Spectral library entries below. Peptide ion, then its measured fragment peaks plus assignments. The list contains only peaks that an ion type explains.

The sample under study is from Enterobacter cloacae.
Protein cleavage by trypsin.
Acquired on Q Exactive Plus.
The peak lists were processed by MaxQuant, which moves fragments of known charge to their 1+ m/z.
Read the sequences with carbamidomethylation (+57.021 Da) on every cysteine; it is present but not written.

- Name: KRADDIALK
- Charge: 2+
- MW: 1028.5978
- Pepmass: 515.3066
#Mass,intensity [%],assignment
84.081,29,K-NH3 immonium
86.097,67,L/I immonium
112.087,5,R-NH3 immonium
129.103,40,y1-H2O
130.087,31,y1-NH3
147.113,70,y1
227.132,10,b4-H2O 2+
260.197,33,y2
329.174,7,y6-NH3 2+
331.233,10,y3
444.319,13,y4
471.266,7,b4
586.294,38,b5
657.344,52,y6-NH3
699.380,21,b6
742.423,27,a7
770.417,100,b7
855.500,28,a8
883.497,50,b8
901.507,6,y8
Chance of being right: 99%

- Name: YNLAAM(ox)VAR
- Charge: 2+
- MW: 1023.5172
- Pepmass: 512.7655
#Mass,intensity [%],assignment
72.082,75,V immonium
86.097,91,L/I immonium
136.076,100,Y immonium
158.093,10,y1-NH3
175.120,42,y1
246.157,10,y2
261.087,15,b2-NH3
278.114,50,b2
499.301,27,y5-CH4SO
563.298,21,y5
570.338,31,y6-CH4SO
634.337,28,y6
683.423,23,y7-CH4SO
747.421,15,y7
Chance of being right: 99%